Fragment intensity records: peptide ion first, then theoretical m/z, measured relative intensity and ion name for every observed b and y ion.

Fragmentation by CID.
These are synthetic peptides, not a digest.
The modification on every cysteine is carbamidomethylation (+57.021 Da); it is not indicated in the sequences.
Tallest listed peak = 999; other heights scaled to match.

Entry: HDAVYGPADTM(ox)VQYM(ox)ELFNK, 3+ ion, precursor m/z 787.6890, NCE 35
253.093 36 b2
261.156 103 y2
261.158 103 y4++
322.145 75 b6++
324.130 39 b3
370.672 42 b7++
399.197 85 y6++
406.190 80 b8++
408.224 377 y3
423.199 235 b4
480.728 197 y7++
514.228 138 b10++
521.308 171 y4
544.758 158 y8++
586.262 320 b5
587.745 313 b11++
594.292 116 y9++
637.280 311 b12++
643.283 246 b6
650.351 281 y5
667.810 116 y10++
701.309 384 b13++
718.333 287 y11++
740.336 132 b7
775.847 999 y12++
797.386 198 y6
811.365 207 y13++
811.373 207 b8
856.358 234 b15++
859.892 127 y14++
888.403 281 y15++
926.400 169 b9
960.450 528 y7
969.934 254 y16++
977.422 900 b17++
1019.468 133 y17++
1027.448 133 b10
1054.987 78 y18++
1088.508 403 y8
1107.977 347 b19++
1174.483 159 b11
1187.577 224 y9
1273.552 152 b12
1401.610 62 b13
1435.660 27 y11
1550.687 9 y12

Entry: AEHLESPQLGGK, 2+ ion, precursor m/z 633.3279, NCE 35
201.087 2 b2
204.134 7 y2
261.156 42 y3
300.179 1 y6++
334.156 1 b6++
338.146 195 b3
374.240 42 y4
382.682 1 b7++
408.217 21 y8++
446.712 2 b8++
451.230 125 b4
464.759 1 y9++
502.298 6 y5
503.254 5 b9++
531.764 4 b10++
533.288 999 y10++
560.275 3 b11++
580.273 177 b5
597.809 34 y11++
599.351 140 y6
667.305 75 b6
686.383 282 y7
764.357 4 b7
815.426 420 y8
892.416 39 b8
928.510 282 y9
1005.500 68 b9
1062.521 20 b10
1065.569 24 y10
1119.543 14 b11

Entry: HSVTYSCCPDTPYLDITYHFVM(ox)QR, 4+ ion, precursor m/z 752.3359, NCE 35
225.098 22 b2
275.144 24 y4++
278.474 3 y6+++
303.178 27 y2
324.167 82 b3
338.158 184 b6++
366.511 12 y8+++
404.206 49 y9+++
417.208 45 y6++
418.174 78 b7++
425.214 138 b4
442.548 27 y10+++
450.213 14 y3
480.243 71 y11+++
498.189 223 b8++
498.740 223 y7++
534.598 45 y12+++
546.716 25 b9++
549.263 32 y8++
549.281 32 y4
566.948 175 y13+++
588.278 336 b5
600.631 73 y14+++
604.229 102 b10++
638.973 319 y15+++
654.753 488 b11++
663.319 123 y10++
671.324 999 y16+++
675.310 320 b6
696.350 248 y5
703.279 126 b12++
719.861 269 y11++
724.668 959 y17+++
778.011 282 y18+++
784.811 7 b13++
807.022 120 y19+++
820.021 49 b20+++
835.340 278 b7
849.919 698 y13++
853.044 22 b21+++
861.376 44 y20+++
900.443 207 y14++
928.082 1 y22+++
944.742 54 b23+++
957.093 105 y23+++
957.956 47 y15++
995.371 478 b8
996.472 158 y7
1005.932 19 b17++
1086.498 428 y17++
1087.464 145 b18++
1092.424 29 b9
1097.520 48 y8
1155.993 20 b19++
1210.029 12 y19++
1210.604 49 y9
1229.528 12 b20++
1279.062 12 b21++
1308.498 58 b11
1325.631 5 y10
1352.579 12 b22++
1405.551 9 b12
1568.615 3 b13

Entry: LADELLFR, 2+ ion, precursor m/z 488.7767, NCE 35
175.119 52 y1
185.128 211 b2
300.155 112 b3
322.187 441 y2
339.203 3 y5++
396.716 35 y6++
429.198 146 b4
432.235 12 y7++
435.271 435 y3
542.282 193 b5
548.355 255 y4
655.366 240 b6
677.398 156 y5
792.425 999 y6
802.435 61 b7
863.462 122 y7

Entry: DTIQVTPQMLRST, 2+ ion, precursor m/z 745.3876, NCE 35
207.098 1 y2
217.082 7 b2
330.166 39 b3
363.199 151 y3
368.195 1 y6++
416.721 12 y7++
458.225 97 b4
467.245 9 y8++
476.283 109 y4
557.293 325 b5
580.808 153 y10++
607.323 84 y5
637.350 161 y11++
642.342 198 b11++
658.341 344 b6
685.858 198 b12++
687.874 23 y12++
735.382 44 y6
755.393 5 b7
832.435 991 y7
883.452 43 b8
933.482 999 y8
1014.492 86 b9
1032.551 281 y9
1127.577 159 b10
1160.609 142 y10
1273.693 13 y11
1283.678 34 b11
1370.710 1 b12